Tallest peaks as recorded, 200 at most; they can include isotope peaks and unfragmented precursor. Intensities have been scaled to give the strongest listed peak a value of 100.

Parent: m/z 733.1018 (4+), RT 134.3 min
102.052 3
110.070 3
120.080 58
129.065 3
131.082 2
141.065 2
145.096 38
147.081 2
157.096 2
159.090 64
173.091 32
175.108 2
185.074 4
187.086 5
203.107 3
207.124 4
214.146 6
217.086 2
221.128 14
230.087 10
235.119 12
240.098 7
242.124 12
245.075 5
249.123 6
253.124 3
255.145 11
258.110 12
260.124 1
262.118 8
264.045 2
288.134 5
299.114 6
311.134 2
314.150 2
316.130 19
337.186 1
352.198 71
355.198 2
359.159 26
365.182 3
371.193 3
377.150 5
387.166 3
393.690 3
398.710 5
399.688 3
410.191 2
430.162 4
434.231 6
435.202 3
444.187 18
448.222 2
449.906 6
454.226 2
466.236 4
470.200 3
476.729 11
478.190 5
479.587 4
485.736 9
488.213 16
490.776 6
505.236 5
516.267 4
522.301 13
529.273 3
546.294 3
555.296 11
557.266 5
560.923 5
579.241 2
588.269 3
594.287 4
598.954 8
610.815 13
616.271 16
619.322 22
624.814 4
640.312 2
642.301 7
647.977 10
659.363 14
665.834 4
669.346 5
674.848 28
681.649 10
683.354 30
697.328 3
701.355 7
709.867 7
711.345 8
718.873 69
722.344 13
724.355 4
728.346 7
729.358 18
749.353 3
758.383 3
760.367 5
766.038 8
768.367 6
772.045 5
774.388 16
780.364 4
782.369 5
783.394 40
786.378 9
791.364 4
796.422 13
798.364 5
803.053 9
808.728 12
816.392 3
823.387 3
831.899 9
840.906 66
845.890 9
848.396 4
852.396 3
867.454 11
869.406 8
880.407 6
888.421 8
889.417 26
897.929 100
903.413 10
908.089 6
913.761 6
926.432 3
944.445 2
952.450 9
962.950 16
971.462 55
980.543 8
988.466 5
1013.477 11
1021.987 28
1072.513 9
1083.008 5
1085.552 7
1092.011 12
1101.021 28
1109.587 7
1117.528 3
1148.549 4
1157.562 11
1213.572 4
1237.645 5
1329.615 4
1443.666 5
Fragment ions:
ion	m/z
y2 +HV	255.145
y3 +P	352.198
y5 +GL	522.301
y6 +H	659.363
y7 +H	796.422
y7(2+)	398.710
y8 +A	867.454
y8(2+)	434.231
y9 +L	980.543
y9(2+)	490.776
y10 +Q[Deamidated]	1109.587
y10(2+)	555.296
y11 +Q	1237.645
y11(2+)	619.322
y12(2+) +Q	683.354
y13(2+) +A	718.873
y13(3+)	479.587
y14(2+) +E	783.394
y15(2+) +D	840.906
y16(2+) +N	897.929
y16(3+)	598.954
y17(2+) +F	971.462
y17(3+)	647.977
y18(2+) +T	1021.987
y19(2+) +T	1072.513
y20(2+) +G	1101.021
y21(2+) +L	1157.562
y21(3+)	772.045
b2 +TA	173.091
b4 +WE	488.213
b5 +Q	616.271
b6 +L	729.358
b7 +G	786.378
b9 +TT	988.466
y11-NH3(2+)	610.815
y14-H2O(2+)	774.388
y15-H2O(2+)	831.899
y16-NH3(2+)	889.417
y17-NH3(2+)	962.950
y18-NH3(2+)	1013.477
y20-H2O(2+)	1092.011
y21-H2O(2+)	1148.549
b4-H2O	470.200
b6-H2O	711.345
b7-H2O	768.367
b8-H2O	869.406
b10-H2O	1117.528
b24-NH3(2+)	1329.615
a2	145.096
a7	758.383
internal-PH-CO	207.124
internal-TF-CO	221.128
internal-PH	235.119
internal-EQ-H2O	240.098
internal-DE	245.075
internal-TF	249.123
internal-EQ	258.110
internal-GTT	260.124
internal-FN	262.118
internal-WE-CO	288.134
internal-WE	316.130
internal-EQL	371.193
internal-AWE	387.166
internal-WEQ	444.187
internal-TFND	478.190
H immonium	110.070
F immonium	120.080
W immonium	159.090
Possible sequences:
- TAWEQLGTTFNDEAQQQ[Deamidated]LAHHGLPHV (prob. 98%)
PTMs: deamidation on Q17
Chemical formula: C129H189N37O42
Theoretical neutral mass: 2928.3791 Da
Precursor error: -0.3 ppm
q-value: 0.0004
Protein: GLOBIN domain-containing protein (HPBE_LOCUS8958, A0A183FNA3)
Organism: Heligmosomoides polygyrus
Order not fixed by the main ion series: T1-A2, W3-E4, G22-L23, H25-V26

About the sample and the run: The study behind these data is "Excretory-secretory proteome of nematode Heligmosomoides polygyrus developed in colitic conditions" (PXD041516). Organism of origin: Heligmosomoides polygyrus bakeri. Sample conditions: material: excretory-secretory products; time: L4 stage (6 days post infection). The digest was prepared with trypsin. Spectra were acquired on LTQ Orbitrap Elite.